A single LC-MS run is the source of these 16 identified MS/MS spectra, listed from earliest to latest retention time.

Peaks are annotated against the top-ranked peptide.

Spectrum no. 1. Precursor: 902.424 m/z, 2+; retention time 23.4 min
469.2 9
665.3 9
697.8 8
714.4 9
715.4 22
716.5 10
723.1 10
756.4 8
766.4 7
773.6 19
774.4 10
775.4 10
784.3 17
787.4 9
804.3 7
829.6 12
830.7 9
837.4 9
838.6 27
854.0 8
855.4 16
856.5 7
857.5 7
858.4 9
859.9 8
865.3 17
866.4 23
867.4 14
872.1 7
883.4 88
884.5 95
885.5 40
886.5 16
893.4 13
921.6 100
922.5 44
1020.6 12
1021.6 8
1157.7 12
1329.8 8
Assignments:
469.2: y5
921.6: y9
1020.6: y10 +V
1157.7: y11 +H
1329.8: y13 +GD
665.3: y13^2
723.1: y14^2 +D
773.6: y15^2 +T
784.3: b8
883.4: b9 +V
829.6: b17^2
766.4: b8-18
865.3: b9-18
866.4: b9-17
756.4: a8
855.4: a9
893.4: precursor-18^2
867.4: b9-17 13C
922.5: y9 13C
1021.6: y10 13C
Leading candidate: SGNTDGDHVPQVQAGHGK (near certain, 99%)
Modified residues: none
Formula: C73H114N26O28
Protein: Uncharacterized protein (HNR31_000667, A0A7V9Z4S7)
Observed mass: 1802.833 Da
Order not shown by the fragments: S1-N3, G6-D7, P10-Q13, A14-G17

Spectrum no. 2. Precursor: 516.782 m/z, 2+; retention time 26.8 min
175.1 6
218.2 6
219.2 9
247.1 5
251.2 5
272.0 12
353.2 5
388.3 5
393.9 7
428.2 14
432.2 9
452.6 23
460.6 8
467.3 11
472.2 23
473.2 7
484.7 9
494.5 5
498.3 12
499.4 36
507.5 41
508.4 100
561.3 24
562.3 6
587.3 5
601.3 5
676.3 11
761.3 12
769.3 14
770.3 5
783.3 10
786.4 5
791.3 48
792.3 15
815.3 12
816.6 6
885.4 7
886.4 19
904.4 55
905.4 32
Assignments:
218.2: y2 +AK
432.2: y4 +TI
561.3: y5 +E
676.3: y6 +D
791.3: y7 +D
904.4: y8 +L
452.6: y8^2
472.2: b4
601.3: b5 +E
815.3: b7 +TI
886.4: b8 +A
507.5: precursor-18^2
473.2: b4 13C
562.3: y5 13C
792.3: y7 13C
905.4: y8 13C
Leading candidate: KLDDETIAK (near certain, 99%)
Modified residues: none
Formula: C44H77N11O17
Protein: Isocitrate lyase (HNR31_001611, A0A7W0BYS1)
Observed mass: 1031.549 Da
Order not shown by the fragments: T6-I7

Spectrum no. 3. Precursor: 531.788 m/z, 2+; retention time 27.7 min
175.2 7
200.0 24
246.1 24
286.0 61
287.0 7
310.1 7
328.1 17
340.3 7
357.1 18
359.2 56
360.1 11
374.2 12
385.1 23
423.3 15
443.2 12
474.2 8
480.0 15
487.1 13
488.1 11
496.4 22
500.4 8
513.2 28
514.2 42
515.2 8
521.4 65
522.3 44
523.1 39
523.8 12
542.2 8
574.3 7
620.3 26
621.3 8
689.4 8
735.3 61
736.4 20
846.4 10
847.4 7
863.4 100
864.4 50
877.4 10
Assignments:
175.2: y1 +R
246.1: y2 +A
374.2: y3 +Q
521.4: y4 +F
620.3: y5 +V
735.3: y6 +D
863.4: y7 +Q
496.4: y8^2 +K
200.0: b2 +AK
328.1: b3 +Q
443.2: b4 +D
542.2: b5 +V
689.4: b6 +F
357.1: y3-17
846.4: y7-17
423.3: y7-18^2
310.1: b3-18
621.3: y5 13C
736.4: y6 13C
847.4: y7-17 13C
864.4: y7 13C
Leading candidate: AKQDVFQAR (near certain, 99%)
Modified residues: none
Formula: C46H75N15O14
Protein: Aconitate hydratase (HNR31_003237, A0A7V9Z9G2)
Observed mass: 1061.561 Da
Order not shown by the fragments: none

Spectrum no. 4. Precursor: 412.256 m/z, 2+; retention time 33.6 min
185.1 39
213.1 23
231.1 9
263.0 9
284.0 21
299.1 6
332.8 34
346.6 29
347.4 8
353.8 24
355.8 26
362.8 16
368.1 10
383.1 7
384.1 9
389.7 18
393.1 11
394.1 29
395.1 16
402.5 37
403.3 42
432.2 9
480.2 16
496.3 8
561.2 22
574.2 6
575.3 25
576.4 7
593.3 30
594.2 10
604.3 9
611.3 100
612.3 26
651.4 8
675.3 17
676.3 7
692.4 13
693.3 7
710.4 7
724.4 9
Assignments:
231.1: y2 +VL
368.1: y3 +H
496.3: y4 +K
611.3: y5 +D
724.4: y6 +I
362.8: y6^2
213.1: b2 +VI
593.3: b5 +DKH
692.4: b6 +V
575.3: b5-18
675.3: b6-17
185.1: a2
403.3: precursor-18^2
576.4: b5-18 13C
594.2: b5 13C
612.3: y5 13C
676.3: b6-17 13C
693.3: b6 13C
Leading candidate: VIDKHVL (near certain, 99%)
Modified residues: none
Formula: C38H66N10O10
Protein: Two-component system chemotaxis response regulator CheV (HNR31_000954, A0A7V9Z530)
Observed mass: 822.497 Da
Order not shown by the fragments: none

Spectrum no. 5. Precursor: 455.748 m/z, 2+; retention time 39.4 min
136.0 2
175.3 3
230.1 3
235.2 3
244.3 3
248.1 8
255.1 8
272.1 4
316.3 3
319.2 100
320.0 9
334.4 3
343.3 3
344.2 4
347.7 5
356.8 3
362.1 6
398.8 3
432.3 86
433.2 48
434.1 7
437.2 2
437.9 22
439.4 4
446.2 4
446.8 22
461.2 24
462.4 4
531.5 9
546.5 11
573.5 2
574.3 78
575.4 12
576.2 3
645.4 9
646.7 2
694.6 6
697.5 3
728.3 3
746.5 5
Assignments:
248.1: y2 +TK
319.2: y3 +A
432.3: y4 +I
531.5: y5 +V
230.1: y2-18
362.1: b3-18
461.2: b4-18
574.3: b5-18
645.4: b6-18
746.5: b7-18
446.8: precursor-18^2
136.0: immonium Y
462.4: b4-18 13C
575.4: b5-18 13C
Leading candidate: ESYVIATK (near certain, 99%)
Modified residues: none
Formula: C41H67N9O14
Protein: Voltage-dependent potassium channel beta subunit (HNR31_002910, A0A7W0BZZ3)
Observed mass: 909.481 Da
Order not shown by the fragments: E1-Y3, T7-K8

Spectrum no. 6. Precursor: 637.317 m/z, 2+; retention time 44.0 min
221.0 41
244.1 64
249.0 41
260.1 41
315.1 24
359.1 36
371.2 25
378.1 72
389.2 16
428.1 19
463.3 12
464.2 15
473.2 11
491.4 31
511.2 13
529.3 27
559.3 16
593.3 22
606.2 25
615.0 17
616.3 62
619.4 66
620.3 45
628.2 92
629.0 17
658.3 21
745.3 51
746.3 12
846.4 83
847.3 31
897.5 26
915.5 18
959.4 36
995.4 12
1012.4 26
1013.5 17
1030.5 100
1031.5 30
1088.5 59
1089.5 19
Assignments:
244.1: y2 +PK
359.1: y3 +D
559.3: y5 +SI
616.3: y6 +G
745.3: y7 +E
846.4: y8 +T
959.4: y9 +L
1088.5: y10 +E
315.1: b3 +GQE
428.1: b4 +L
529.3: b5 +T
658.3: b6 +E
915.5: b9 +GSI
1030.5: b10 +D
511.2: b5-18
897.5: b9-18
1012.4: b10-18
628.2: precursor-18^2
746.3: y7 13C
847.3: y8 13C
1013.5: b10-18 13C
1031.5: b10 13C
1089.5: y10 13C
Leading candidate: GQELTEGSIDPK (near certain, 99%)
Modified residues: none
Formula: C53H88N14O22
Protein: DNA-directed RNA polymerase subunit beta' (rpoC, A0A7V9Z9X7)
Observed mass: 1272.619 Da
Order not shown by the fragments: G1-Q2, S8-I9, P11-K12

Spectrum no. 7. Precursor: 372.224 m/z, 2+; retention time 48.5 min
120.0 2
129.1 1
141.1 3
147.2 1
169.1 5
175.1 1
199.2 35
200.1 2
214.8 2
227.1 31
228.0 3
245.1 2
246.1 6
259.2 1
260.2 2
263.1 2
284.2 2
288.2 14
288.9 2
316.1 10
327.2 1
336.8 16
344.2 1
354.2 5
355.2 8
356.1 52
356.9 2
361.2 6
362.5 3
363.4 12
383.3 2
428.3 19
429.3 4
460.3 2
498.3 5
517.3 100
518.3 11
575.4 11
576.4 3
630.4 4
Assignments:
246.1: y2 +AR
361.2: y3 +D
517.3: y5 +GV
630.4: y6 +L
316.1: y6^2
227.1: b2 +LL
383.3: b4 +GV
498.3: b5 +D
199.2: a2
363.4: precursor-18^2
518.3: y5 13C
Leading candidate: LLGVDAR (near certain, 99%)
Modified residues: none
Formula: C32H58N10O10
Protein: 6-phospho-beta-glucosidase (HNR31_003242, A0A7V9Z9A0)
Observed mass: 742.433 Da
Order not shown by the fragments: G3-V4, A6-R7

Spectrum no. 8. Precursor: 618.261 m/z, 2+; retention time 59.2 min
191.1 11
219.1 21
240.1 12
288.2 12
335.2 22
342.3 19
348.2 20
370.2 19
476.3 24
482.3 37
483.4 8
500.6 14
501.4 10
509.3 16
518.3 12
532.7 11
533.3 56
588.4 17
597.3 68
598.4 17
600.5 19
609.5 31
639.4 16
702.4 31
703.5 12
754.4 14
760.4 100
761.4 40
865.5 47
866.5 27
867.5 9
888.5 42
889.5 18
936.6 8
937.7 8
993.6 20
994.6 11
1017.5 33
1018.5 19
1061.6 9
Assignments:
335.2: y2 +C(cam)R
482.3: y3 +F
597.3: y4 +D
760.4: y5 +Y
888.5: y6 +Q
1017.5: y7 +E
509.3: y7^2
219.1: b2 +FA
348.2: b3 +E
476.3: b4 +Q
639.4: b5 +Y
754.4: b6 +D
1061.6: b8 +FC(cam)
191.1: a2
609.5: precursor-18^2
483.4: y3 13C
598.4: y4 13C
761.4: y5 13C
889.5: y6 13C
1018.5: y7 13C
Leading candidate: FAEQYDFC(cam)R (near certain, 99%)
Modified residues: carbamidomethylation on C8
Formula: C55H74N14O17S
Protein: Glycerophosphoryl diester phosphodiesterase (HNR31_000144, A0A7V9Z3I4)
Observed mass: 1234.507 Da
Order not shown by the fragments: F1-A2

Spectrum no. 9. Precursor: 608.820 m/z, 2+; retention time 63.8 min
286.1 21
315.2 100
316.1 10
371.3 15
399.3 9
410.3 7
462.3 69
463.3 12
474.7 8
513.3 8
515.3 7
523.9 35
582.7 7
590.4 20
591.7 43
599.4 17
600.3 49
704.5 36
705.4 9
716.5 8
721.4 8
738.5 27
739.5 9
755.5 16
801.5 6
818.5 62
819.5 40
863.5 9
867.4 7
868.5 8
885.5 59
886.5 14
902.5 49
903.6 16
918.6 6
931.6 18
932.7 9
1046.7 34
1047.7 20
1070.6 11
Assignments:
315.2: y3 +PAK
462.3: y4 +F
590.4: y5 +Q
704.5: y6 +N
818.5: y7 +N
931.6: y8 +L
1046.7: y9 +D
523.9: y9^2
286.1: b3 +GID
399.3: b4 +L
513.3: b5 +N
755.5: b7 +NQ
902.5: b8 +F
1070.6: b10 +PA
801.5: y7-17
738.5: b7-17
885.5: b8-17
371.3: a4
599.4: a6
600.3: precursor-18^2
463.3: y4 13C
705.4: y6 13C
739.5: b7-17 13C
819.5: y7 13C
886.5: b8-17 13C
903.6: b8 13C
932.7: y8 13C
1047.7: y9 13C
Leading candidate: GIDLNNQFPAK (near certain, 99%)
Modified residues: none
Formula: C54H85N15O17
Protein: G-D-glutamyl-meso-diaminopimelate peptidase (HNR31_000222, A0A7V9Z3T7)
Observed mass: 1215.625 Da
Order not shown by the fragments: G1-I2, P9-A10

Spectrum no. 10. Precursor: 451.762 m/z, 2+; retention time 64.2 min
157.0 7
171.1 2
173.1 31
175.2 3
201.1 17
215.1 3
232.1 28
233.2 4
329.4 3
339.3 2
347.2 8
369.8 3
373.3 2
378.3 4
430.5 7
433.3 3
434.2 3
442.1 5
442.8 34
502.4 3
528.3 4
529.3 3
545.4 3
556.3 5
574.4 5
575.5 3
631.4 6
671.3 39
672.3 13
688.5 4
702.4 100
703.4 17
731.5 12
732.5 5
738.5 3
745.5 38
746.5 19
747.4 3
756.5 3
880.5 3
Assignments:
373.3: y3 +IIK
502.4: y4 +E
631.4: y5 +E
702.4: y6 +A
201.1: b2 +SI
756.5: b7
738.5: b7-18
173.1: a2
442.8: precursor-18^2
703.4: y6 13C
Leading candidate: SIAEEIIK (near certain, 98%)
Modified residues: none
Formula: C40H71N9O14
Protein: Elongation factor G (fusA, A0A7V9ZAA2)
Observed mass: 901.509 Da
Order not shown by the fragments: S1-I2

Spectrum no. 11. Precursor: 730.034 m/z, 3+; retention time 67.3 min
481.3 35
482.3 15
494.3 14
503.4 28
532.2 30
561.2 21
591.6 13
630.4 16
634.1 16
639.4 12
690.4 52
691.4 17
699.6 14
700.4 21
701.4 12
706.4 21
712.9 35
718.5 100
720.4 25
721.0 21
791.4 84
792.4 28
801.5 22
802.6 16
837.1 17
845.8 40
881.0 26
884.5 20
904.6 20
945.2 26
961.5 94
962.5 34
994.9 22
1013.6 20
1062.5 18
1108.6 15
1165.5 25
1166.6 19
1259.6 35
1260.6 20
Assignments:
561.2: y5
690.4: y6 +E
791.4: y7 +T
961.5: y9 +GL
1108.6: y10 +F
1165.5: y11 +G
845.8: y16^2
881.0: y17^2 +A
945.2: y18^2 +K
630.4: y18^3
994.9: y19^2 +V
699.6: b14^2
706.4: b7-18
503.4: b10-18^2
1062.5: b11-18
481.3: y9^2 or b5-18
691.4: y6 13C
792.4: y7 13C
962.5: y9 13C
1166.6: y11 13C
Leading candidate: EAVKAPQGNQGFGLTEADLDK (near certain, 99%)
Modified residues: none
Formula: C94H150N26O34
Protein: Aconitate hydratase (HNR31_003237, A0A7V9Z9G2)
Observed mass: 2187.080 Da
Order not shown by the fragments: E1-A2, P6-Q10, G13-L14, A17-K21

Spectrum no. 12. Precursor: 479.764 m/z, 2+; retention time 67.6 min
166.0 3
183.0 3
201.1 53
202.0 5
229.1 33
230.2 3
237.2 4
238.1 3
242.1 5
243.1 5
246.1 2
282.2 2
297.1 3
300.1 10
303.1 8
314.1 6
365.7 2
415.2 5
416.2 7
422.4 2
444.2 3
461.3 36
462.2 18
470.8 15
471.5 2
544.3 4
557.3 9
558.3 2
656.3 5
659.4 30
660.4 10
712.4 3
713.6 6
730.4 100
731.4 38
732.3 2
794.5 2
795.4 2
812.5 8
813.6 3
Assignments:
246.1: y2 +VK
303.1: y3 +G
416.2: y4 +L
544.3: y5 +Q
659.4: y6 +D
730.4: y7 +A
365.7: y7^2
229.1: b2 +DL
300.1: b3 +A
415.2: b4 +D
656.3: b6 +QL
812.5: b8 +GV
712.4: y7-18
282.2: b3-18
794.5: b8-18
201.1: a2
470.8: precursor-18^2
660.4: y6 13C
731.4: y7 13C
813.6: b8 13C
Leading candidate: DLADQLGVK (near certain, 99%)
Modified residues: none
Formula: C41H71N11O15
Protein: Osmoprotectant transport system substrate-binding protein (HNR31_003633, A0A7V9ZAD5)
Observed mass: 957.513 Da
Order not shown by the fragments: D1-L2

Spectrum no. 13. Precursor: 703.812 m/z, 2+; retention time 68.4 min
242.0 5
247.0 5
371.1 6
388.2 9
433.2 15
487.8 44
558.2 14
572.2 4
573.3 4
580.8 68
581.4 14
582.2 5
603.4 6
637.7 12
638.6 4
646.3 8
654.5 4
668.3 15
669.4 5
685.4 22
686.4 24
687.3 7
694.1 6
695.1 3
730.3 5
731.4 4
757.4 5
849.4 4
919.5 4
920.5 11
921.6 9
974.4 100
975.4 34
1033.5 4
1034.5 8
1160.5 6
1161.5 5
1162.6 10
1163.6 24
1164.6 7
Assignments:
558.2: y5
730.3: y7 +GD
974.4: y9 +PM(ox)
487.8: y9^2
1160.5: y10 +W
580.8: y10^2
654.5: y11^2 +F
247.0: b2 +VF
433.2: b3 +W
849.4: b7
975.4: y9 13C
1161.5: y10 13C
Leading candidate: VFWPM(ox)GDGPNDR (very likely, 90%)
Modified residues: oxidation on M5
Formula: C62H87N17O19S
Protein: Voltage-dependent potassium channel beta subunit (HNR31_002910, A0A7W0BZZ3)
Observed mass: 1405.609 Da
Order not shown by the fragments: P4-M5, G6-D7, G8-R12

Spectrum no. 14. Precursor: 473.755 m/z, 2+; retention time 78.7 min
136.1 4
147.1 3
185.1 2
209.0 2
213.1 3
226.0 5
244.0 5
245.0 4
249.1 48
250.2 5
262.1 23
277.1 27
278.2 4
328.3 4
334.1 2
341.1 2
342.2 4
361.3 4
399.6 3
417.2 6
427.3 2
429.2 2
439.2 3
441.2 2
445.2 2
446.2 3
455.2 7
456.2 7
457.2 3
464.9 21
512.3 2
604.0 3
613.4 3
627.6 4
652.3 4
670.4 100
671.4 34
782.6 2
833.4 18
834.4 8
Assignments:
147.1: y1 +K
441.2: y3 +FF
512.3: y4 +A
613.4: y5 +T
670.4: y6 +G
833.4: y7 +Y
277.1: b2 +IY
334.1: b3 +G
652.3: y6-18
249.1: a2
464.9: precursor-18^2
136.1: immonium Y
671.4: y6 13C
834.4: y7 13C
Leading candidate: IYGTAFFK (near certain, 99%)
Modified residues: none
Formula: C48H67N9O11
Protein: Threonine--tRNA ligase (thrS, A0A7V9Z478)
Observed mass: 945.495 Da
Order not shown by the fragments: none

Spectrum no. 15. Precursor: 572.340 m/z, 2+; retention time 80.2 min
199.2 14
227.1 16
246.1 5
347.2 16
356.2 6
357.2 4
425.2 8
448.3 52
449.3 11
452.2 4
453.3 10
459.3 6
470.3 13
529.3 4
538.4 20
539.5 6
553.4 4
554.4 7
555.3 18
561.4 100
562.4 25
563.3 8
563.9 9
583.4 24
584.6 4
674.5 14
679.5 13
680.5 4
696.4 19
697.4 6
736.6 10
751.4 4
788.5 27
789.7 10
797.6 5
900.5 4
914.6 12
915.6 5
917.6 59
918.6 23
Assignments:
246.1: y2 +AR
347.2: y3 +T
448.3: y4 +T
561.4: y5 +I
674.5: y6 +I
788.5: y7 +N
917.6: y8 +E
459.3: y8^2
227.1: b2 +LL
356.2: b3 +E
470.3: b4 +N
583.4: b5 +I
696.4: b6 +I
797.6: b7 +T
900.5: y8-17
452.2: b4-18
453.3: b4-17
679.5: b6-17
199.2: a2
449.3: y4 13C
562.4: y5 13C
584.6: b5 13C
680.5: b6-17 13C
697.4: b6 13C
918.6: y8 13C
Leading candidate: LLENIITTAR (near certain, 99%)
Modified residues: none
Formula: C50H90N14O16
Protein: Spore germination protein (HNR31_003768, A0A7V9ZAC4)
Observed mass: 1142.665 Da
Order not shown by the fragments: A9-R10

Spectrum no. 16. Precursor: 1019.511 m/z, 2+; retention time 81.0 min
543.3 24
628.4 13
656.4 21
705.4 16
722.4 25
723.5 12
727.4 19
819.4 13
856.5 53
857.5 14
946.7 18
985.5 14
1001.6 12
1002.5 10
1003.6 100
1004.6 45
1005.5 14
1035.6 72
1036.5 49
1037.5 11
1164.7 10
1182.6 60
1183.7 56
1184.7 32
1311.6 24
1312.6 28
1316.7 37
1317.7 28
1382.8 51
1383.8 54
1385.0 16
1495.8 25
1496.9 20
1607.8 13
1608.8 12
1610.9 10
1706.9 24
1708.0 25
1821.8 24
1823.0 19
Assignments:
722.4: y6
1035.6: y9 +PTD
1182.6: y10 +F
1311.6: y11 +E
1382.8: y12 +A
1495.8: y13 +I
1610.9: y14 +D
543.3: b5
656.4: b6 +I
727.4: b7 +A
856.5: b8 +E
1003.6: b9 +F
1316.7: b12 +PTD
1607.8: b14 +QY
1706.9: b15 +V
705.4: y6-17
819.4: y7-18
985.5: b9-18
628.4: a6
946.7: b17^2 or y17-18^2
723.5: y6 13C
857.5: b8 13C
1004.6: b9 13C
1036.5: y9 13C
1183.7: y10 13C
1317.7: b12 13C
1383.8: y12 13C
1496.9: y13 13C
1608.8: b14 13C
1708.0: b15 13C
Leading candidate: KGEIDIAEFPTDQYVNAK (near certain, 99%)
Modified residues: none
Formula: C91H140N22O31
Protein: Peptide/nickel transport system substrate-binding protein (HNR31_003217, A0A7W0C114)
Observed mass: 2037.007 Da
Order not shown by the fragments: K1-I4, P10-D12, Q13-Y14, N16-K18

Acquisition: Sampled organism(s): Thermaerobacillus caldiproteolyticus. Recorded for this sample: strain: 1A02591; material: culture supernatant (secretome); medium: casein medium (0.3% casein, 0.2% yeast extract, artificial seawater, pH 7.5); time: 12 h growth at 55°C; extract: TCA/acetone precipitated proteins, trypsin digest; genome: JAEILW000000000. The proteins underwent trypsin digestion. MS/MS on LTQ Orbitrap Elite, fragmentation by CID. Fragments were measured at unit resolution, so match them within 0.5 m/z.